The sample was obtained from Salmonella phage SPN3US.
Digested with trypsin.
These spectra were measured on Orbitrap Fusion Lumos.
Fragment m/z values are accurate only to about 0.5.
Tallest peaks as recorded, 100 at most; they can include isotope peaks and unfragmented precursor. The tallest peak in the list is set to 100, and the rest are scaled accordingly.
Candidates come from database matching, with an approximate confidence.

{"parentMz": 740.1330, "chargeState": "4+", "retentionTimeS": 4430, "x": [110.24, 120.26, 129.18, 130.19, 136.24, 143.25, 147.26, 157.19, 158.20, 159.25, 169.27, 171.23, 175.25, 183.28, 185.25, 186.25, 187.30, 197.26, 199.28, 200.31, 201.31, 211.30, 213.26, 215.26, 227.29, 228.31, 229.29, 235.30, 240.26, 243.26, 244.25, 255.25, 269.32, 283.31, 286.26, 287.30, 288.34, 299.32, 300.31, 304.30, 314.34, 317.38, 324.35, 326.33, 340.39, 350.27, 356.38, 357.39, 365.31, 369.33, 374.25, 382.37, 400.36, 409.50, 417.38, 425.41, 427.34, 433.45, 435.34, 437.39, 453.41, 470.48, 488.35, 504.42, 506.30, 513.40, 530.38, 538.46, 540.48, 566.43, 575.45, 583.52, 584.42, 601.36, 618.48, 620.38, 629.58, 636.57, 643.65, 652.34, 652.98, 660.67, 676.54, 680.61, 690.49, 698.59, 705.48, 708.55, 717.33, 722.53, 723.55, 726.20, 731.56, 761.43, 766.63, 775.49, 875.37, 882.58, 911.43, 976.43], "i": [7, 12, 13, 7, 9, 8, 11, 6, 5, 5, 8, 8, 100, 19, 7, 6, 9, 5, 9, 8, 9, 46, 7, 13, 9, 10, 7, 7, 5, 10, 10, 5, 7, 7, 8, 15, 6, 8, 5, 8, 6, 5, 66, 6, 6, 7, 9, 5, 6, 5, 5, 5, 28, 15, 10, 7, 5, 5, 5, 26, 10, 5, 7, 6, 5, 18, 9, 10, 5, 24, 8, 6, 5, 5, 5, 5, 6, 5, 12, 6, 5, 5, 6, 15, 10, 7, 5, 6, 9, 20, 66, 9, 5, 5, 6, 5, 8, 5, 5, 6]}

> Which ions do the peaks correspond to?
110.24 is immonium H | 120.26 is immonium F | 129.18 is y_1-18 | 147.26 is y_1 | 183.28 is b_3(2+) | 201.31 is y_2-17 | 211.30 is b_2-17 | 228.31 is b_2 | 365.31 is b_3 | 433.45 is y_4 | 504.42 is y_5 | 575.45 is y_6 | 618.48 is b_6-18 | 636.57 is b_6 | 690.49 is y_7 | 726.20 is b_13(2+)

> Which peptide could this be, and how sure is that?
QVHASIKPVETLFVVDAM[+15.9949]TGQDAANTAK
Est. probability: 98%

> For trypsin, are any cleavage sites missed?
It has none.

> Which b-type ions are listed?
b2, b3, b6 and b13.